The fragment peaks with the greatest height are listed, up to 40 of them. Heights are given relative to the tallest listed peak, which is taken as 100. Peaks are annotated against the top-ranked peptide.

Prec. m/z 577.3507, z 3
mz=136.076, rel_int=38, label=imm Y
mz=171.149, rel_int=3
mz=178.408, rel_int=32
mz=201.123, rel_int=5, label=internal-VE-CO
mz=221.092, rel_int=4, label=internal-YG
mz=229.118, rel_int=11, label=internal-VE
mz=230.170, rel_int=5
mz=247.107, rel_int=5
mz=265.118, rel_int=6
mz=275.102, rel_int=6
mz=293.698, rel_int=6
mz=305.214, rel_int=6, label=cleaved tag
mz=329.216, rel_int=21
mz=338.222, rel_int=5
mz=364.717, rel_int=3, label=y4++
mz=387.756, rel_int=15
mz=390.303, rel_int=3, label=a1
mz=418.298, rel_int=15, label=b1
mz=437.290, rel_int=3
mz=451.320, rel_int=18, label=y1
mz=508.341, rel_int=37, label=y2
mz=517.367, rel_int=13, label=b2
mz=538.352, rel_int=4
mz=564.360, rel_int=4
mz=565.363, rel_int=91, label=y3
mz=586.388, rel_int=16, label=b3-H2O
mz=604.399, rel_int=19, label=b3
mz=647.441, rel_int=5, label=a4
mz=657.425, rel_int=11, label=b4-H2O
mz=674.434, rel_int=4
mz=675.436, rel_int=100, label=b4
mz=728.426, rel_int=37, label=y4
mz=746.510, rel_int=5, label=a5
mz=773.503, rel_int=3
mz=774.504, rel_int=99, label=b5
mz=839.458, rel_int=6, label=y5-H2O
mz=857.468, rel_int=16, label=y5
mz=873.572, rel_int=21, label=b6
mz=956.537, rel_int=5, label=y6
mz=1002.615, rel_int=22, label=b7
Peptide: (tmtpro)-LVSAVVEYGGK(tmtpro) (99%)
Modified residues: a TMTpro tag on the N-terminus and a TMTpro tag on K11
Molecular formula: C67[13C]14H134N14[15N]4O22
Monoisotopic mass: 1729.0271 Da
Explained intensity: 83%
Backbone bonds with an ion: 10 of 10
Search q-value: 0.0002
Protein's organism: Homo sapiens
Order not fixed by the main ion series: none

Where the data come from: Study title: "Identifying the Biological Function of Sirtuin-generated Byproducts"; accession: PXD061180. The specimen is from Homo sapiens. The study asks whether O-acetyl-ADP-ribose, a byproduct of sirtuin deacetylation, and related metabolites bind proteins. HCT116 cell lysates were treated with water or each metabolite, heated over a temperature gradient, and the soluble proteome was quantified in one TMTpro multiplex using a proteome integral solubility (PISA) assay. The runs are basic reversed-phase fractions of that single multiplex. Recorded for this sample: strain: HCT116; material: cell lysate; extract: soluble fraction after 48-58 °C heat gradient; multiplexed treatments: water control, O-acetyl-ADP-ribose, ADP-ribose, nicotinamide, NAD, AMP (1 mM each). Protein digestion was performed with trypsin. MS2 spectra: HCD, acquired on Orbitrap Fusion Lumos.